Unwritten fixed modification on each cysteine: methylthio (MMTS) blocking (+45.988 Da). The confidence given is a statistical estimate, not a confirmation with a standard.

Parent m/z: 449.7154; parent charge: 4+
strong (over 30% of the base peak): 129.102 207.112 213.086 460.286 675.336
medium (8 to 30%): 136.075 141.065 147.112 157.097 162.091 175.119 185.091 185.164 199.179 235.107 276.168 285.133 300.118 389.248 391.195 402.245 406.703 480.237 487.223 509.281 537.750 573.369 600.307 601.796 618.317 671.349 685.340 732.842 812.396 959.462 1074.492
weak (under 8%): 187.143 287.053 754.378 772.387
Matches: {"FSPDFKDFHGSEINR": "99%"}
Mods: none; Calculated monoisotopic mass: 1794.8325 Da; Mass error: -0.0 ppm; Share of listed intensity explained: 65%; Cleavages seen: 10 of 14; Neutral mass: 1794.832 Da
Marked peaks: SP-28 internal (157.10), y1 (175.12), SP internal (185.09), a2 (207.11), PD internal (213.09), b2 (235.11), FK internal (276.17), FH internal (285.13), SPD internal (300.12), DFK internal (391.20), y3 (402.25), y7(2+) (406.70), y8(2+) (480.24), y9(2+) (537.75), y5-18 (600.31), y10(2+) (601.80), y5 (618.32), y6 (675.34), y12(2+) (732.84), y7 (812.40), y8 (959.46), y9 (1074.49)

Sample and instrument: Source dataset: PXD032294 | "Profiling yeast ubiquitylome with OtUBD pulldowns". Species: Saccharomyces cerevisiae. Conditions of this sample: material: whole cell lysate, affinity pulldown eluate; medium: YPD; time: mid-exponential phase. The digesting enzyme was trypsin. These spectra were measured on Q Exactive.